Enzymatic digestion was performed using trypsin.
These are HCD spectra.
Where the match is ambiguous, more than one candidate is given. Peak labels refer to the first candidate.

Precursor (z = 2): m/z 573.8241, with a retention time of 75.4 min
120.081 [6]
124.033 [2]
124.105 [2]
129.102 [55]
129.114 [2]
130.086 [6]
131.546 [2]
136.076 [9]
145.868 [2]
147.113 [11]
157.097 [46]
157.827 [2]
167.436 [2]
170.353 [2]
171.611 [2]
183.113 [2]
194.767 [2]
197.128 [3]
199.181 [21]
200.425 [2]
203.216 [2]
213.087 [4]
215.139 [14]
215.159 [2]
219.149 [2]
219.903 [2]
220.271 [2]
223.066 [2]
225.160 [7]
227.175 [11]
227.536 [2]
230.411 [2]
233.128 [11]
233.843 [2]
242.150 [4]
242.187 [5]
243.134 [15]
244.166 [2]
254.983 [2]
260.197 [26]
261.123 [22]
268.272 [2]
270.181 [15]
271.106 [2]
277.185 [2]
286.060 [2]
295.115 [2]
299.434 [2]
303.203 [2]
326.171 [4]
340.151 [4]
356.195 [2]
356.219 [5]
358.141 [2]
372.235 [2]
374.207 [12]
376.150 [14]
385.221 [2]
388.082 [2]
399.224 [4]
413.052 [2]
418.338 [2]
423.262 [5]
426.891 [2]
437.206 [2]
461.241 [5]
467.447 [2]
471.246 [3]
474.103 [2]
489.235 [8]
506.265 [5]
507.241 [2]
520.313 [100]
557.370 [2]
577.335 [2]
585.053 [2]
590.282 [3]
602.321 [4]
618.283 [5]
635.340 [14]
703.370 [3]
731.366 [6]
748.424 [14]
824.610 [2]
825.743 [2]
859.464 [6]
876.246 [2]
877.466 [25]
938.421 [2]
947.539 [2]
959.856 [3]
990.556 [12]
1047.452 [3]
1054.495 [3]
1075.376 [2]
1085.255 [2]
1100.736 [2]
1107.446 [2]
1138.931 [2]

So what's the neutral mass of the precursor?
By the relation M = (m/z − 1.00728) × 2, M is 1145.634 Da.

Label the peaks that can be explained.
129.102,a1
130.086,y1-NH3
136.076,Imm-Y
147.113,y1
157.097,b1
213.087,internal DP
215.139,internal LE-CO
233.128,internal PY-CO
242.187,a2
243.134,internal LE
260.197,y2
261.123,internal PY
270.181,b2
326.171,internal IDP
356.219,internal LEI
374.207,internal PYL
376.150,internal DPY
399.224,b3
423.262,y3
471.246,internal LEID
489.235,internal IDPY
520.313,y4
635.340,y5
748.424,y6
859.464,y7-H2O
877.466,y7
990.556,y8

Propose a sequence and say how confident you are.
[+43.0058]-LLEIDPYLK, probability 0.99

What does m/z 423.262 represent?
m/z 423.262 is identified as y3, representing the last 3 residues (YLK), charge 1+.

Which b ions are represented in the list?
b1, b2 and b3.